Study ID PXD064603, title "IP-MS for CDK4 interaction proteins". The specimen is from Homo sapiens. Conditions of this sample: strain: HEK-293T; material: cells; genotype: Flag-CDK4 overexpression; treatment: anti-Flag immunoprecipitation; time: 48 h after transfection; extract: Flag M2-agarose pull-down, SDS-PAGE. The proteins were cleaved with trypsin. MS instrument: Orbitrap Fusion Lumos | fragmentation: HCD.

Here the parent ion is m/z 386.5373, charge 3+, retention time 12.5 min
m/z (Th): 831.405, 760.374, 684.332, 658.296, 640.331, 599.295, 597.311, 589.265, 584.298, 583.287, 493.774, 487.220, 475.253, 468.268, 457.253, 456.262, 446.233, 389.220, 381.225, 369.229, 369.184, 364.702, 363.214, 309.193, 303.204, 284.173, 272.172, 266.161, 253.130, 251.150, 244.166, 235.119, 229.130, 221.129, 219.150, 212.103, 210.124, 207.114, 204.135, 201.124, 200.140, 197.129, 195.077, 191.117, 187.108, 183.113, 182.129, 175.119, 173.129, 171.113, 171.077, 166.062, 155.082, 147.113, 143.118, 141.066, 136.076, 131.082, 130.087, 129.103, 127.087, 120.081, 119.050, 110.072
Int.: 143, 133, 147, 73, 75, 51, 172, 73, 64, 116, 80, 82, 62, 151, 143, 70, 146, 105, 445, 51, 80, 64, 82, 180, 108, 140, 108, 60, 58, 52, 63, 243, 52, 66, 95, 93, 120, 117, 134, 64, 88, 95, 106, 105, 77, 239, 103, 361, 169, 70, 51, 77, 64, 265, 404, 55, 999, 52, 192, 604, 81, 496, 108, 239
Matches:
- QVVFTSDPHK, 99%
Modified residues: none
Elemental formula: C52H80N14O16
Theoretical neutral mass: 1156.5877 Da
Precursor mass error: +2.1 ppm
Intensity explained: 37%
Species: Homo sapiens
Measured neutral mass: 1156.590 Da
Residues whose order the peaks leave open: Q1-V3, S6-D7
Ion assignments: y_1-18 (129.103), F immonium (120.081), y_3 (381.225), y_1 (147.113), H immonium (110.072), y_1-17 (130.087), b_3-18 (309.193), y_6 (684.332), y_7 (831.405), y_2 (284.173), b_2-18 (210.124), y_5 (583.287), y_3(2+) (191.117), a_2 (200.140), y_3-18 (363.214), b_4-18 (456.262), y_2-18 (266.161)